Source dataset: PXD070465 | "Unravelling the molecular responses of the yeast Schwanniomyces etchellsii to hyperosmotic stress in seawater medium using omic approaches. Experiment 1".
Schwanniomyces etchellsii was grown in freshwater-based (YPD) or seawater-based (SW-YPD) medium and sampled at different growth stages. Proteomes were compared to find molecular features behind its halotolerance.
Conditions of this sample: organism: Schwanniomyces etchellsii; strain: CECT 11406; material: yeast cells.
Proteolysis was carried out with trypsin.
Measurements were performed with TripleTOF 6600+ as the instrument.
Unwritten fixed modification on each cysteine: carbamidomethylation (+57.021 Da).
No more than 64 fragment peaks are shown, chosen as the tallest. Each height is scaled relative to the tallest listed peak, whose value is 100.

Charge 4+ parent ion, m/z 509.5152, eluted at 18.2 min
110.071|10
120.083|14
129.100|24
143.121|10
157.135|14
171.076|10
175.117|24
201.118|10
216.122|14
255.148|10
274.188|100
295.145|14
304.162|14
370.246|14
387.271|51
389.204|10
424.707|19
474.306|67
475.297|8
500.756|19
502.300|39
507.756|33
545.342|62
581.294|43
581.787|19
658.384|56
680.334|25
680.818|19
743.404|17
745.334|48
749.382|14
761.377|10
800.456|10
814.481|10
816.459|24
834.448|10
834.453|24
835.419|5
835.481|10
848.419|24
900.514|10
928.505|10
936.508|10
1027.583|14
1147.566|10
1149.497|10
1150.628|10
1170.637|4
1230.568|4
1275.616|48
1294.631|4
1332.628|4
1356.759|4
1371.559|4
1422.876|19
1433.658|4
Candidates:
1. KPGMTRDDLFNTNASIVR	probable
Modified residues: none | Chemical formula: C86H143N27O28S | Calculated monoisotopic mass: 2034.0317 Da | Mass error: +0.0 ppm | Intensity explained: 42% | Cleavages seen: 8 of 17 | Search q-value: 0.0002 | Observed mass: 2034.032 Da | Order taken from the database: K1-L9, T12-N13
Matched peaks:
120.08,immonium F
175.12,y(1)
274.19,y(2)
370.25,y(3)-NH3
387.27,y(3)
474.31,y(4)
507.76,b(9)++
545.34,y(5)
581.29,b(10)++
743.40,y(7)-NH3
1275.62,b(11)
Likely also present: SKIAALESAGVVVER (3+, m/z 510.29): y(2) 304.16, y(4) 502.30, y(6) 658.38, b(8) 800.46, y(8) 816.46, b(10) 928.51, b(11) 1027.58